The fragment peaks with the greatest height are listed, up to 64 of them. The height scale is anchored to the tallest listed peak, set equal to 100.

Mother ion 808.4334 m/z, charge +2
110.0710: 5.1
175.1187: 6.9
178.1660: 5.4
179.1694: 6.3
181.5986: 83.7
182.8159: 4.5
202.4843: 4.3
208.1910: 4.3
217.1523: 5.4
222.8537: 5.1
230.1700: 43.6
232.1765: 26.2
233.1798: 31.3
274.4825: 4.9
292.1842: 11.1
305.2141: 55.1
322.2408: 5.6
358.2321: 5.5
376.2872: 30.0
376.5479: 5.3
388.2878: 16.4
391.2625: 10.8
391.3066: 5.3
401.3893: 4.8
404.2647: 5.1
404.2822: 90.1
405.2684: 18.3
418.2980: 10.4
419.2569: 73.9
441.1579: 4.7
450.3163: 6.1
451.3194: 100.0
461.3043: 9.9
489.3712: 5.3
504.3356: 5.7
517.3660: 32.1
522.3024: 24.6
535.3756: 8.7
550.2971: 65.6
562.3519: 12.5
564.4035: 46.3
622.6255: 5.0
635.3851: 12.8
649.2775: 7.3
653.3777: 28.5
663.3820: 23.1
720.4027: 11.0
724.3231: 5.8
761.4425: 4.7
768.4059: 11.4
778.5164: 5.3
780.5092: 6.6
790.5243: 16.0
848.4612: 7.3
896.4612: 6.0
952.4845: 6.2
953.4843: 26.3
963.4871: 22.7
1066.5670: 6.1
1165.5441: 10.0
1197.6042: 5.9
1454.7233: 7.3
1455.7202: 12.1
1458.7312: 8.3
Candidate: (+304.21)-NMIGQDSDK(+304.21) (confidence 0.99)
PTMs: a TMTpro tag on the N-terminus and a TMTpro tag on K9
Formula: C55[13C]14H116N14[15N]4O23S
Monoisotopic mass: 1614.8533 Da
Mass error: -0.6 ppm
Bonds covered: 7 of 8
Source protein: von Willebrand factor A domain-containing protein 8 (Vwa8, Q8CC88)
Location: 1526-1534
Fragment matches: 451.3194 (y1); 653.3777 (y3); 768.4059 (y4); 896.4612 (y5); 953.4843 (y6); 1066.5670 (y7); 1197.6042 (y8); 419.2569 (b1); 550.2971 (b2); 663.3820 (b3); 720.4027 (b4); 848.4612 (b5); 963.4871 (b6); 1165.5441 (b8); 391.2625 (a1); 522.3024 (a2); 635.3851 (a3); 305.2141 (tag ion)

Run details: The biological source of the sample is Mus musculus. Sample conditions: material: liver; mixed channels: liver from 8 mouse strains (129S1/SvImJ, A/J, C57BL/6J, CAST/EiJ, NOD/ShiLtJ, NZO/HlLtJ, PWK/PhJ, WSB/EiJ). Peptides were produced with trypsin as the protease. Fragmentation: HCD; instrument: Orbitrap Eclipse.